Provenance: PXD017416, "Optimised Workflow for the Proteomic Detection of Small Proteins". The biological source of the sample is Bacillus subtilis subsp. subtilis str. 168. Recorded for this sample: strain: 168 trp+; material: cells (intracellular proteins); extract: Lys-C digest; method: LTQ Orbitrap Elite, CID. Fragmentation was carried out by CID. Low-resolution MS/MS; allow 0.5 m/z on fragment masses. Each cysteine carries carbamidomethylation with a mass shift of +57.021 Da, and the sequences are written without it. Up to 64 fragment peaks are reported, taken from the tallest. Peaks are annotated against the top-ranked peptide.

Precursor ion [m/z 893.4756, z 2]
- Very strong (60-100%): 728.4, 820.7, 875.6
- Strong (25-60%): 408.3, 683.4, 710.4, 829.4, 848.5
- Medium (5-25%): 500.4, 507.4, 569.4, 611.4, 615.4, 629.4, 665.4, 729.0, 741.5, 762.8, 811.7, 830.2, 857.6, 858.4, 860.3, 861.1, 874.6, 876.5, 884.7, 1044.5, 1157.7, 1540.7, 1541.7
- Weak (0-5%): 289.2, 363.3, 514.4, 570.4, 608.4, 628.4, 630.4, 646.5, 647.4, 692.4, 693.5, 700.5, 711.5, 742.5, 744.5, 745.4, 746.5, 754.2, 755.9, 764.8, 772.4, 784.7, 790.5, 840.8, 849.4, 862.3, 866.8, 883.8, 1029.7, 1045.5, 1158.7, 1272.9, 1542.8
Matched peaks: y10 1044.5, y11 +L 1157.7, y12 +D 1272.9, y15++ +LRD 829.4, b5 629.4, b15++ 820.7, y6-H2O 683.4, b5-H2O 611.4, parent-H2O++ 884.7, b5 13C 630.4, y10 13C 1045.5, y11 13C 1158.7
Putative IDs:
- ELRDDLGSQAVALRDK: firm, 99%
Elemental formula: C74H128N24O27
Calculated monoisotopic mass: 1784.9381 Da
Precursor mass error: -0.8 ppm
Matched intensity: 28%
Bond coverage: 5 of 15
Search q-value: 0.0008
Organism: Bacillus subtilis
Observed mass: 1784.937 Da